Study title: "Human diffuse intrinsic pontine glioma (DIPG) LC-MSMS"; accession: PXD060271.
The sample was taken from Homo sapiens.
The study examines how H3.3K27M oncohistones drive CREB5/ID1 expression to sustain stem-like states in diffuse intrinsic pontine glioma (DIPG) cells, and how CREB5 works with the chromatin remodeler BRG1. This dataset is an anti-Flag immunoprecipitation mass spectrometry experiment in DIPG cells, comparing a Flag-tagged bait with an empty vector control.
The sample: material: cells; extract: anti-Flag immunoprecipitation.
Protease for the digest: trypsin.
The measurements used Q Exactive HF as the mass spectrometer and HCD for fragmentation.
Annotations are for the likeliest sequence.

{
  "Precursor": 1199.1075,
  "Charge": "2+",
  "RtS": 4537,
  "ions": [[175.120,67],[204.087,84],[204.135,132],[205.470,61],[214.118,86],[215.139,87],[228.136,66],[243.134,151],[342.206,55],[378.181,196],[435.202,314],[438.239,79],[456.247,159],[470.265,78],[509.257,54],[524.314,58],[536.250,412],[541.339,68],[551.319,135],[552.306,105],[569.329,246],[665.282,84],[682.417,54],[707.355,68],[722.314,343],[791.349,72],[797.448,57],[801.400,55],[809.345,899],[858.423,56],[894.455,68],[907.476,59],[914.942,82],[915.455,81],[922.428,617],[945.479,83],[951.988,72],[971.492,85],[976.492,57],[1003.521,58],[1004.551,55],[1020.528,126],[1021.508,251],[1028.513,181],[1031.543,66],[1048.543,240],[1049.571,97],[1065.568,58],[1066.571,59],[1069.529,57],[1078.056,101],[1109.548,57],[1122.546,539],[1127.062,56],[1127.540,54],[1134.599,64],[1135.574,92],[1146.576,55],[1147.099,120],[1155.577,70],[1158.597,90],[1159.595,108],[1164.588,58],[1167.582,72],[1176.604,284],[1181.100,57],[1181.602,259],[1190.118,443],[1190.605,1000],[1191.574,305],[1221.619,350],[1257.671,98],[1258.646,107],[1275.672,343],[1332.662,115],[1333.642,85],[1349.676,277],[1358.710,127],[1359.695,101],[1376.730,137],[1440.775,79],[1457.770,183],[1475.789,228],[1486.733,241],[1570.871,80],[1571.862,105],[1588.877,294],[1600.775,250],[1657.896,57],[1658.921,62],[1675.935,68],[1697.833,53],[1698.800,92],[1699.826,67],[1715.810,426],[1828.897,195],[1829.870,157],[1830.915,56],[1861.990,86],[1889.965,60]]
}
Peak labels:
y2+	204.135
y3+	378.181
y4+	435.202
y5+	536.250
y7+	722.314
y8+	809.345
y9+	922.428
y10+	1021.508
y11+	1122.546
y12+	1221.619
y13+	1349.676
y14+	1486.733
y15+	1600.775
y16+	1715.810
y17+	1828.897
y17++	914.942
y18++	971.492
y19++	1028.513
y20++	1078.056
y21++	1134.599
b2+	243.134
b3+	342.206
b4+	456.247
b5+	569.329
b6+	682.417
b7+	797.448
b9+	1048.543
b10+	1176.604
b11+	1275.672
b12+	1376.730
b13+	1475.789
b14+	1588.877
b17+	1861.990
y8-H2O+	791.349
y13-NH3+	1332.662
y16-NH3+	1698.800
y20-NH3++	1069.529
b4-H2O+	438.239
b5-H2O+	551.319
b5-NH3+	552.306
b8-NH3+	894.455
b10-H2O+	1158.597
b10-NH3+	1159.595
b11-H2O+	1257.671
b11-NH3+	1258.646
b12-H2O+	1358.710
b12-NH3+	1359.695
b13-H2O+	1457.770
b14-H2O+	1570.871
b14-NH3+	1571.862
b15-H2O+	1657.896
a2+	215.139
a5+	541.339
precursor-H2O++	1190.118
precursor-NH3++	1190.605
internal-VN	214.118
internal-NL	228.136
ID: ELVNLIDNHQVTVISGETGC(pam)GK
ID confidence: 90%
Mass error: -0.1 ppm; Matched intensity: 77%; Bond coverage: 19 of 21; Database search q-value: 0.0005; Protein match: ATP-dependent DNA/RNA helicase DHX36 (DHX36, Q9H2U1); Residues: 215-236; Observed mass: 2396.200 Da; Order not fixed by the main ion series: G16-E17, G21-K22